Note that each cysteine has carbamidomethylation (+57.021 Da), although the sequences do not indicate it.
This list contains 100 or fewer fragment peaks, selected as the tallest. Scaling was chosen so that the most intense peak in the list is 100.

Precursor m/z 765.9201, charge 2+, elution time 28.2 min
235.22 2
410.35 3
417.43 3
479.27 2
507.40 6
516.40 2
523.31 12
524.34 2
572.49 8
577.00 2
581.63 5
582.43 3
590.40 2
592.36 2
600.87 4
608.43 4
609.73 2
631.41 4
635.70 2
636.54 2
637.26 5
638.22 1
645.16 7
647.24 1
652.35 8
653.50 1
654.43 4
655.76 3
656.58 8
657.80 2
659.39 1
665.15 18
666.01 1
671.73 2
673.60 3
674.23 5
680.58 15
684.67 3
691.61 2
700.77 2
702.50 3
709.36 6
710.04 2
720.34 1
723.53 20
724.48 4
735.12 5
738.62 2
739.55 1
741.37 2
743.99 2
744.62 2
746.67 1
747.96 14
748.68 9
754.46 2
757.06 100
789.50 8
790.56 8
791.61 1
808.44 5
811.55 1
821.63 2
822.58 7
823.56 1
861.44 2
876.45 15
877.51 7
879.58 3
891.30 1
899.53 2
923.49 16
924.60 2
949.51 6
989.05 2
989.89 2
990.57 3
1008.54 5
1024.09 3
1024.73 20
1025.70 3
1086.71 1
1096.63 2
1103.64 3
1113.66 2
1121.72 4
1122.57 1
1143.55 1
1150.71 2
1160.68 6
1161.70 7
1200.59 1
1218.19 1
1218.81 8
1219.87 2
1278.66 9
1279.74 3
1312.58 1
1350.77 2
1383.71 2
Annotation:
410.35	y3
507.40	b5
523.31	y4
524.34	y4 isotope
590.40	b6-H2O
608.43	b6
652.35	y5
653.50	y5 isotope
665.15	y12-H2O^2
723.53	y6
724.48	y6 isotope
757.06	prec-H2O^2
790.56	b8-H2O
808.44	b8
822.58	y7
823.56	y7 isotope
861.44	b9-H2O
879.58	b9
923.49	y8
924.60	y8 isotope
990.57	b10-H2O
1008.54	b10
1024.73	y9
1025.70	y9 isotope
1103.64	b11-H2O
1121.72	b11
1122.57	b11 isotope
1161.70	y10
1218.81	y11
1219.87	y11 isotope
Rank 1: LAQGHTTVAELTQR[+6.0201]
Confidence in the match: confident, 99%
Next best: -
Modified residues: a heavy SILAC label on R14
Bond coverage: 9 of 13
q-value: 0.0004
From protein: Plectin (Plec, Q9QXS1)
Residues: 2816-2829
Taxon: Mus musculus
Stretches of unproven order: L1-Q3, T12-R14

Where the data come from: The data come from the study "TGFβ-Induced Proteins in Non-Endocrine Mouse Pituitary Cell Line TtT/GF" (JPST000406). Species: Mus musculus. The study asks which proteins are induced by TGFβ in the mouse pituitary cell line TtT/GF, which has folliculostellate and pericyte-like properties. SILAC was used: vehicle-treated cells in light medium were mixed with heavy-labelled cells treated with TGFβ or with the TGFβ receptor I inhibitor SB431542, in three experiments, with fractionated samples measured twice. Protease: trypsin. MS used: LTQ Orbitrap. Fragments were measured at unit resolution, so match them within 0.5 m/z.